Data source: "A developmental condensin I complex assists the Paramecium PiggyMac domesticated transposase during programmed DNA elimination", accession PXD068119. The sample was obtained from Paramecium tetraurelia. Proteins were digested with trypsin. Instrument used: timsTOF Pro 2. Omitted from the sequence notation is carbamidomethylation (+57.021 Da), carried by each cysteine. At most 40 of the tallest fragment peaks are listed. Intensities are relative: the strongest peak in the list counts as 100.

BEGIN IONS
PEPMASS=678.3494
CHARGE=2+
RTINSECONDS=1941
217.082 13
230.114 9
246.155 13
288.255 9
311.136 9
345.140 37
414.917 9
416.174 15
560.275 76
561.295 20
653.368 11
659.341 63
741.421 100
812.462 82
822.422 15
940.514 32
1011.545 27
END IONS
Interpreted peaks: {"y6": 741.421, "y7": 812.462, "b3": 345.140, "y8": 940.514, "y9": 1011.545, "y10-18^2": 561.295, "b4": 416.174, "b2": 217.082}
ID: SEQAQAPINEIR (high)
Monoisotopic mass: 1354.6841 Da | Precursor error: +0.1 ppm | Bonds covered: 5 of 11 | Taxon: Paramecium tetraurelia | Residues whose order the peaks leave open: S1-E2, P7-R12